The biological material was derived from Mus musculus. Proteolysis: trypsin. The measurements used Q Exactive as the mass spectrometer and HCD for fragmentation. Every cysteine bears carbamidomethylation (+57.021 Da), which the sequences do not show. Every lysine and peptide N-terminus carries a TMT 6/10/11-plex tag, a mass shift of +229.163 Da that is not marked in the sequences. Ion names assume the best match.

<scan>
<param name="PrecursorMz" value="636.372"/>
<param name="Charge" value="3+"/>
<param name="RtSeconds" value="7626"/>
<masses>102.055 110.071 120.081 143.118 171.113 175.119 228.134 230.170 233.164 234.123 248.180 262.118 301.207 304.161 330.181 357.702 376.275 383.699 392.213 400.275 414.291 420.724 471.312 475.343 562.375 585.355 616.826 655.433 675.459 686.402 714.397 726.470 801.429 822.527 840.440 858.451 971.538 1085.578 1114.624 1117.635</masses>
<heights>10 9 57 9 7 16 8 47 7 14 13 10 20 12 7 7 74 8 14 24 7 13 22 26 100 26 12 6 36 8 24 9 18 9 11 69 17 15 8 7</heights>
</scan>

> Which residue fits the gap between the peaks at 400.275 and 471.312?
For a gap of 71.037, the match is alanine (A), with residue mass 71.037.

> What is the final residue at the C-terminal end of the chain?
The residue is lysine (K).

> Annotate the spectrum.
102.06 [immonium E], 120.08 [immonium F], 143.12 [internal VA-CO], 171.11 [internal VA], 228.13 [internal LN], 230.17 [cleaved tag], 234.12 [internal NF-CO], 262.12 [internal NF], 301.21 [b1+], 376.28 [y1+], 400.28 [b2+], 471.31 [b3+], 475.34 [y2+], 562.38 [y3+], 585.36 [b4+], 675.46 [y4+], 686.40 [a5+], 714.40 [b5+], 801.43 [b6+], 822.53 [y5+], 840.44 [b7-H2O+], 858.45 [b7+], 971.54 [b8+], 1085.58 [b9+]

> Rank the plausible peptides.
AVANESGLNFISVK
ID confidence: 0.99

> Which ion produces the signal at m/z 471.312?
m/z 471.312, ion b3+, the first 3 residues (AVA), charge 1+.

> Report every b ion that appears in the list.
b1, b2, b3, b4, b5, b6, b7, b8 and b9.